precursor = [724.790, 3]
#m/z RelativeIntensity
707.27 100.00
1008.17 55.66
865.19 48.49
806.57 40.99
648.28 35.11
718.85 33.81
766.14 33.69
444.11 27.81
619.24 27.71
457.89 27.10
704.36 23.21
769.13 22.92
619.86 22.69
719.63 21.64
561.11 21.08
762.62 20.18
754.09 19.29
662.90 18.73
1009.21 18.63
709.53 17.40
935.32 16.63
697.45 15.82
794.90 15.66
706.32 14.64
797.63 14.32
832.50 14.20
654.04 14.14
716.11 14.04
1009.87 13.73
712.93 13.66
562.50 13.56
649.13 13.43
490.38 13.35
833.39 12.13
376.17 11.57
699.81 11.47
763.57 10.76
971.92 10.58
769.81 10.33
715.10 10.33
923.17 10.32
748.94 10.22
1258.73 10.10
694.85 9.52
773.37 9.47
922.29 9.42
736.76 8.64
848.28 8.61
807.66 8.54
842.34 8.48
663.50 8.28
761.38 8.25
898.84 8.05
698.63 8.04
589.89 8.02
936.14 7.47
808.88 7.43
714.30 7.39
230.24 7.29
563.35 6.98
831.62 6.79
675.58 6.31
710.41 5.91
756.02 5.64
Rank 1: [+229.1629]-VDLK[+229.1629]PLLSSLSANK[+229.1629], probability 99%
Share of listed intensity explained: 41% | Species: Mus musculus | Neutral mass: 2171.348 Da | Residues whose order the peaks leave open: L3-K4, P5-L7
Marked peaks:
ion	m/z
y12++	865.19
b11++	806.57
y4	648.28
precursor-H2O+++	718.85
b2	444.11
b7++	619.24
b4++	457.89
y3	561.11
b10-H2O++	754.09
b8++	662.90
y7	935.32
b9-H2O++	697.45
b9++	706.32
y4 iso1	649.13
y2	490.38
y1	376.17
y10	1258.73
y13++	922.29
y6	848.28
b12++	842.34
y5	761.38
b13++	898.84
y7 iso1	936.14

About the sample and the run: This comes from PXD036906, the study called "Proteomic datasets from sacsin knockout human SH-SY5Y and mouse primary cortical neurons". Organism: Mus musculus. The protease used was trypsin. Which fragmentation method? CID. Fragment m/z values are accurate only to about 0.5.